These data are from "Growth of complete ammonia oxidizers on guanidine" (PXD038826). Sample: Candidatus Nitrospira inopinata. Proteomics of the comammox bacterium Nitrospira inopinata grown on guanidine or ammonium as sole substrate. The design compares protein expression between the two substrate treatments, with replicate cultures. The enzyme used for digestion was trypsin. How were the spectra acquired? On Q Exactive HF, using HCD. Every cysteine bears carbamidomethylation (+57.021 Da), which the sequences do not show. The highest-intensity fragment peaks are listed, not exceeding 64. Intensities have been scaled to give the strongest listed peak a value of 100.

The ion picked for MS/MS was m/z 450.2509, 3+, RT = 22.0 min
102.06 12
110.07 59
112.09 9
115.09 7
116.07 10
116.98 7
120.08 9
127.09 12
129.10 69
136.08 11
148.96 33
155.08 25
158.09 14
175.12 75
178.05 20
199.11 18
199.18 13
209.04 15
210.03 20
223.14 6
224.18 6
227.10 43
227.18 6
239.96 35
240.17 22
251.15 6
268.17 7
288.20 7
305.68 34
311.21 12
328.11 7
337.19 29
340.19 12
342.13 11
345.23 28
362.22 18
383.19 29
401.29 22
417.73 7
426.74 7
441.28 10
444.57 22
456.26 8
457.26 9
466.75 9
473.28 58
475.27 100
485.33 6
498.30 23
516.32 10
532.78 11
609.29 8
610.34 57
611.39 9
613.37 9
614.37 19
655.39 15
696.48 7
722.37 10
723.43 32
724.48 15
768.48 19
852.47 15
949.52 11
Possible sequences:
#1 (carb)-KLDPEIHQGLR (0.55)
#2 K(carb)LDPEIHQGLR (0.25)
From protein: DNA-directed RNA polymerase subunit beta (rpoB, A0A0S4KTQ2); Position in protein: 246-256; Species: Candidatus Nitrospira; Measured neutral mass: 1347.731 Da
Identified fragments for the leading candidate:
imm(E): 102.06
imm(H): 110.07
imm(R-NH3): 112.09
y1-NH3: 158.09
y1: 175.12
internal PE-CO: 199.11
internal PE: 227.10
internal IH: 251.15
b2-NH3: 268.17
y2: 288.20
y5(2+): 305.68
internal PEI: 340.19
internal DPE: 342.13
y3: 345.23
y6(2+): 362.22
b3-NH3: 383.19
y7-H2O(2+): 417.73
y7(2+): 426.74
precursor-NH3(3+): 444.57
y4-NH3: 456.26
y8-NH3(2+): 466.75
y4: 473.28
y8(2+): 475.27
y9(2+): 532.78
b5-NH3: 609.29
y5: 610.34
b6-NH3: 722.37
y6: 723.43
y7: 852.47
y8: 949.52